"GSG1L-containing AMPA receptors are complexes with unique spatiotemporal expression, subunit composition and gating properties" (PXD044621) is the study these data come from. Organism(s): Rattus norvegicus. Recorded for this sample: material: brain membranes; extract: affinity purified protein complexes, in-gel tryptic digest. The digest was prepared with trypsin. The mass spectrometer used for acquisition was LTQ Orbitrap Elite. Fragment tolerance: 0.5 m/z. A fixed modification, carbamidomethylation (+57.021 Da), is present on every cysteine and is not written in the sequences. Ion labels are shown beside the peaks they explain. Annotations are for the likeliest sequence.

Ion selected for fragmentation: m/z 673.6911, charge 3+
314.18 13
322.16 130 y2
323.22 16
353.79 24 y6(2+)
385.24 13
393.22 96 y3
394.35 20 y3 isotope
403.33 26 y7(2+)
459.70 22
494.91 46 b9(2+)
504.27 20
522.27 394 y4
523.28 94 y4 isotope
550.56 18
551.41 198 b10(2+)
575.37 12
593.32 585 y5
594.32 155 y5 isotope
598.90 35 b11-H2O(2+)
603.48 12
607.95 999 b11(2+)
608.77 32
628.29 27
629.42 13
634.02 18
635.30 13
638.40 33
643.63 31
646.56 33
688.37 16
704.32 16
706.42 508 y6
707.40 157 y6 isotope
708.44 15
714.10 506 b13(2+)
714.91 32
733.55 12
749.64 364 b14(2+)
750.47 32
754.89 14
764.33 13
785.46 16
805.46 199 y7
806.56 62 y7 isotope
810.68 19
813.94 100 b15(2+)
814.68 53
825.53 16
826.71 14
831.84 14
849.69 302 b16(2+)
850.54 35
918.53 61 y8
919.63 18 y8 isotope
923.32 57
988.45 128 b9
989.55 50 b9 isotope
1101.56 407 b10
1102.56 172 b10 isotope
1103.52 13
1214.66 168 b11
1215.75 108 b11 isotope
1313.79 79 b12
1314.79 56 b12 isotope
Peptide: (fo)-YTSALTHDAILVIAEAFR, probability 65%; YTS(fo)ALTHDAILVIAEAFR, probability 5%; YT(fo)SALTHDAILVIAEAFR, probability 5%; anything else, probability 25%
Observed mass: 2018.051 Da